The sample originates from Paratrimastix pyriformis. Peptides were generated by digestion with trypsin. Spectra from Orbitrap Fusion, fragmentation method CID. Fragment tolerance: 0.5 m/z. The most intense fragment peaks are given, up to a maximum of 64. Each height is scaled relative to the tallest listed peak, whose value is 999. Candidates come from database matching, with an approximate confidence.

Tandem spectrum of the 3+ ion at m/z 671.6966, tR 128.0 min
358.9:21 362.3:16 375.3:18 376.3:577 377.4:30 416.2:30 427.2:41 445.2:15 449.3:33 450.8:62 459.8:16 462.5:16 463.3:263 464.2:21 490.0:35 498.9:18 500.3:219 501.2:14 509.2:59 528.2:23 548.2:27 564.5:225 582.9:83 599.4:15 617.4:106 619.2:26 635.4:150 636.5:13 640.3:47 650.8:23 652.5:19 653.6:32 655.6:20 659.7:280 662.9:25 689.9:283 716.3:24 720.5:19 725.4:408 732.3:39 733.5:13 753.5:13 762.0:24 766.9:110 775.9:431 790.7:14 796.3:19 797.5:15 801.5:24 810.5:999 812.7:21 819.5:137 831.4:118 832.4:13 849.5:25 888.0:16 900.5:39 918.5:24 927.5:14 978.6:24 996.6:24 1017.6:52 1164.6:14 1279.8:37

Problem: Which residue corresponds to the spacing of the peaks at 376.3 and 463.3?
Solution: Here the gap is 87.0, a match for serine (S) with its residue mass of 87.0.

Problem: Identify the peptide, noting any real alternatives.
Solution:
1. (tmt)-GAMDGAVSVFDVATSK(tmt) (99%)

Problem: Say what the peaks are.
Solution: 810.5: b15-H2O^2; 376.3: y1; 775.9: b14^2; 725.4: b13^2; 689.9: b12^2; 463.3: y2; 564.5: y3; 500.3: b9-H2O^2; 635.4: y4; 819.5: b15^2 or y14-H2O^2; 831.4: b7; 766.9: b14-H2O^2; 617.4: y4-H2O; 582.9: b10^2 or y9-H2O^2; 450.8: b8-H2O^2; 509.2: b9^2; 1017.6: b9; 640.3: b11^2; 900.5: b8-H2O; 732.3: b6; 1279.8: b11; 377.4: y1 isotope; 849.5: y6; 918.5: b8; 996.6: y7; 978.6: y7-H2O; 464.2: y2 isotope; 1164.6: b10; 733.5: b6 isotope; 636.5: y4 isotope; 832.4: b7 isotope